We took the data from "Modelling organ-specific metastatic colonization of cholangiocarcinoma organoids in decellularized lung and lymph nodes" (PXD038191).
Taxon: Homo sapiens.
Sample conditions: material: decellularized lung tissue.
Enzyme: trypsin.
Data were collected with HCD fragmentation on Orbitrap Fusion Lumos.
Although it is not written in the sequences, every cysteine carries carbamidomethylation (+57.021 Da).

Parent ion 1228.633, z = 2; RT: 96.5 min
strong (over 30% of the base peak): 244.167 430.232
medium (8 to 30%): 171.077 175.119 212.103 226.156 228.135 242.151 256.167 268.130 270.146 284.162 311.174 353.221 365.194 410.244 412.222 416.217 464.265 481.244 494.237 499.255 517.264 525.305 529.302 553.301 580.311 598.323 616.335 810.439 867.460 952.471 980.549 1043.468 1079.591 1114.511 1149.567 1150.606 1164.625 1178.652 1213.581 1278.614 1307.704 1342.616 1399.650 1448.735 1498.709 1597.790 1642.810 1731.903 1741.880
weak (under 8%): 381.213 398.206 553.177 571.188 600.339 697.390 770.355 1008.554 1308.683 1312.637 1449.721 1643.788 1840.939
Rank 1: TSVQTVVVGHAVEFECLALGDPK
Assignment confidence: 99%
Next best: nothing close
Chemical formula: C108H174N28O35S
Source protein: Basement membrane-specific heparan sulfate proteoglycan core protein (HSPG2, P98160)
Position in protein: 3495-3517
Stretches of unproven order: T1-Q4, G9-H10, F14-L17, L19-D21, P22-K23
Fragment assignments: 244.167 y2 +PK, 529.302 y5 +LGD, 600.339 y6 +A, 1149.567 y10, 1278.614 y11 +E, 1642.810 y15, 1741.880 y16 +V, 1840.939 y17 +V, 416.217 b4, 517.264 b5 +T, 616.335 b6 +V, 1008.554 b10, 1079.591 b11 +A, 1178.652 b12 +V, 1307.704 b13 +E, 226.156 y2-H2O, 171.077 b2-H2O, 270.146 b3-H2O, 398.206 b4-H2O, 499.255 b5-H2O, 598.323 b6-H2O, 697.390 b7-H2O, 228.135 internal VQ, 242.151 internal ALG, 256.167 internal VVG, 365.194 internal VGHA